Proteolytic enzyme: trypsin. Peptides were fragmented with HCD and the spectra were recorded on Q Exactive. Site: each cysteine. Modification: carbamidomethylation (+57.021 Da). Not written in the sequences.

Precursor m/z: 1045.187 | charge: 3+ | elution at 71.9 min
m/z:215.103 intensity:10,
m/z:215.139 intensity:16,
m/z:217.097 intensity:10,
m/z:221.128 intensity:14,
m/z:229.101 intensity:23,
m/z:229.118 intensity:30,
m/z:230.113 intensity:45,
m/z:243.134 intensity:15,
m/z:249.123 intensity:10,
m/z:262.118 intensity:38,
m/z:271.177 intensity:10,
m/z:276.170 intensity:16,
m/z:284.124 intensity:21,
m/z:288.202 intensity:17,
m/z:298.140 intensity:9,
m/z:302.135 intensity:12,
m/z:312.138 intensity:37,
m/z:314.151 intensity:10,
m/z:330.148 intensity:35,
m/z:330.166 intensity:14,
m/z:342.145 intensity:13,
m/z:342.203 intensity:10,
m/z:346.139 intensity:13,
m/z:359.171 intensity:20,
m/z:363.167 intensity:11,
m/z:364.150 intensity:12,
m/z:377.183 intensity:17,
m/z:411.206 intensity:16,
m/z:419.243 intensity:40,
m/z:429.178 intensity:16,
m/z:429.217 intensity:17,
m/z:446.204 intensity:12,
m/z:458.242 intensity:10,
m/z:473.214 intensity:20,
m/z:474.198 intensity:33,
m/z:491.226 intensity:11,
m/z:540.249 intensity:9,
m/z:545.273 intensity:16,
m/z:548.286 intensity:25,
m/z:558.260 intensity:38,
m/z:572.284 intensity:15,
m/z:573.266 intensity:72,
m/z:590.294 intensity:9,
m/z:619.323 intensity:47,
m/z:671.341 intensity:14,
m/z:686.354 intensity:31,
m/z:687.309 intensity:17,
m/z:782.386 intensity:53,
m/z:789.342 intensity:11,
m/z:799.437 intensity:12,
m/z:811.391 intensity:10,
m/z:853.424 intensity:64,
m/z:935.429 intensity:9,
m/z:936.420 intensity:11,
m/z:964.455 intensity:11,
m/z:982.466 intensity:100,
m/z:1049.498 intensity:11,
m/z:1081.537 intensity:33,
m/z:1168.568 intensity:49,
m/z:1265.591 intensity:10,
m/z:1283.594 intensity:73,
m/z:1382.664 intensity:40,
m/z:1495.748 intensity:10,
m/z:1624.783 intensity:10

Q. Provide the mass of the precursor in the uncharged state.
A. (m/z − 1.00728) × 3 = 3132.539 Da.

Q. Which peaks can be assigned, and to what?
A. [(288.20, "y(2) +LR"), (419.24, "y(3) +M"), (548.29, "y(4) +E"), (619.32, "y(5) +A"), (782.39, "y(6) +Y"), (853.42, "y(7) +A"), (982.47, "y(8) +E"), (1168.57, "y(10) +SV"), (1283.59, "y(11) +D"), (1382.66, "y(12) +V"), (1495.75, "y(13) +I"), (1624.78, "y(14) +E"), (230.11, "b(2) +QT"), (377.18, "b(3) +F"), (491.23, "b(4) +N"), (590.29, "b(5) +V"), (1081.54, "b(9)"), (271.18, "y(2)-17"), (964.46, "y(8)-18"), (1265.59, "y(11)-18"), (359.17, "b(3)-18"), (473.21, "b(4)-18"), (474.20, "b(4)-17"), (572.28, "b(5)-18"), (573.27, "b(5)-17"), (687.31, "b(6)-18"), (789.34, "b(7)-17"), (935.43, "b(8)-18"), (215.10, "internal VD"), (215.14, "internal EI-28"), (221.13, "internal TF-28"), (229.10, "internal PM"), (229.12, "internal VE"), (243.13, "internal EI"), (249.12, "internal TF"), (262.12, "internal FN"), (276.17, "internal FK"), (284.12, "internal VDS-18"), (302.14, "internal VDS"), (312.14, "internal PMT-18"), (330.15, "internal PMT"), (330.17, "internal TVE"), (342.20, "internal VEI"), (346.14, "internal DTF-18"), (363.17, "internal TFN"), (364.15, "internal DTF"), (429.22, "internal PMTV"), (458.24, "internal KPMT"), (558.26, "internal PMTVE"), (671.34, "internal PMTVEI")]

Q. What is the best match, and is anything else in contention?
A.
* QTFNVDTFKPMTVEIVDSVEAYAEMLR: 90%

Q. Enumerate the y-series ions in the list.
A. y2, y3, y4, y5, y6, y7, y8, y10, y11, y12, y13 and y14.

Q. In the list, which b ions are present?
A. b2, b3, b4, b5 and b9.